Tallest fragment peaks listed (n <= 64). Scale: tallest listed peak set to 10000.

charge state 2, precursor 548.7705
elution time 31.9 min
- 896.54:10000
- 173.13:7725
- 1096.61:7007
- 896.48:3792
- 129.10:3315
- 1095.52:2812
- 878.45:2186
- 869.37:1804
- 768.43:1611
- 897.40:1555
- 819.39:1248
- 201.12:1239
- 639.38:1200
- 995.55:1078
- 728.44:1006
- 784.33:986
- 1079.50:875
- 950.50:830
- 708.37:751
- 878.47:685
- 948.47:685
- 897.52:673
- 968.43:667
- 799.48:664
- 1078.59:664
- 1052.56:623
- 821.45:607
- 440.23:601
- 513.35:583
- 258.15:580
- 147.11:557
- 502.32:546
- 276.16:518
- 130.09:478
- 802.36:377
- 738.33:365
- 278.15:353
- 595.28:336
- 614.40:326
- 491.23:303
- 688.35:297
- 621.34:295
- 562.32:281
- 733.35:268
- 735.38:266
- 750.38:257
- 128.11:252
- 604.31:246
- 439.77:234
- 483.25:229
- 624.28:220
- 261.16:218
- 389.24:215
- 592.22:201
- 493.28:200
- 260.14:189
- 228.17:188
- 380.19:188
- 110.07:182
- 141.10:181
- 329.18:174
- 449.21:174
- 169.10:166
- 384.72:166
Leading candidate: KVMNSQMKM [90%]
PTMs: none | Elemental formula: C44H81N13O13S3 | Calculated mass: 1095.5239 Da | Precursor error: +2.3 ppm | Explained intensity: 8%
Peak annotations: y2+ = 278.15, y5+ = 624.28, y6+ = 738.33, y7+ = 869.37, y8+ = 968.43, b2+ = 228.17, b6+ = 688.35, b7+ = 819.39, y2-H2O+ = 260.14, b7-NH3+ = 802.36
Another precursor seems to contribute: TVQEHLIEK, 2+, precursor 548.80. Ions: y1+ = 147.11, b2+ = 201.12, y2+ = 276.16, b3+ = 329.18, y3+ = 389.24, y4+ = 502.32, b5+ = 595.28, y5+ = 639.38, b6+ = 708.37, y6+ = 768.43, b7+ = 821.45, b8+ = 950.50, y8+ = 995.55

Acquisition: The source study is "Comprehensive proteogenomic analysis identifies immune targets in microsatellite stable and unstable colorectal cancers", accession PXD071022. Biological source: Homo sapiens. Experimental condition: material: primary tumor tissue (colon); clinical group: colorectal adenocarcinoma; extract: HLA class I peptides (W6/32 immunoprecipitation). Protease treatment was omitted before the peptides were measured. The experiment used Orbitrap Ascend as its mass spectrometer.